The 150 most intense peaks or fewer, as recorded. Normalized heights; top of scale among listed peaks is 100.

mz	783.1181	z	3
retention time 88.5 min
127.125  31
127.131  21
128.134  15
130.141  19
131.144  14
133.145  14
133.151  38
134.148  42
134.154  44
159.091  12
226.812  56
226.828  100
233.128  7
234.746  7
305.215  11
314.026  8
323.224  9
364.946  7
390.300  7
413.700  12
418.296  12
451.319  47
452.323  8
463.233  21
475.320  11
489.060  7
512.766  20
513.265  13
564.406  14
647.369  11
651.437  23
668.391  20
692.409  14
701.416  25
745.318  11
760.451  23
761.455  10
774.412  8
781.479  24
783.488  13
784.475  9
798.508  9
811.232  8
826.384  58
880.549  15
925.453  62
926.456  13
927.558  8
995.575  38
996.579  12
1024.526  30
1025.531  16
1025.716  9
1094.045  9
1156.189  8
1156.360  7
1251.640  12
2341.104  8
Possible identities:
- (+304.21)-SYILVDPVTGAEFSLK(+304.21) 99%
Modifications: a TMTpro tag on the N-terminus and a TMTpro tag on K16
Formula: C97[13C]14H177N19[15N]4O31
Calculated monoisotopic mass: 2346.3332 Da
Share of listed intensity explained: 40%
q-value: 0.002
Source protein: Uncharacterized protein (Bd2922, Q6MJ61)
Organism: Bdellovibrio bacteriovorus
Peak annotations:
127.125,reporter
127.131,reporter
128.134,reporter
130.141,reporter
131.144,reporter
133.145,reporter
133.151,reporter
134.148,reporter
134.154,reporter
305.215,intact tag
451.319,y1
452.323,y1 iso1
564.406,y2
651.437,y3
668.391,b3
781.479,b4
798.508,y4
880.549,b5
995.575,b6
996.579,b6 iso1

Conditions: organism=Bdellovibrio bacteriovorus HD100. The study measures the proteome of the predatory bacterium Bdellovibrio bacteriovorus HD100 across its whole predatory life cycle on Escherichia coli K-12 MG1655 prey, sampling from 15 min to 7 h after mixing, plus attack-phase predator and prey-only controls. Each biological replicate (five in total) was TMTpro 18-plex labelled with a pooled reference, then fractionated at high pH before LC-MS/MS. Sample conditions: strain: HD100 and K-12 MG1655; material: cell pellet; genotype: wild type; medium: Ca/HEPES buffer. Peptides were produced with trypsin as the protease. The mass spectrometer used for acquisition was Orbitrap Fusion Lumos.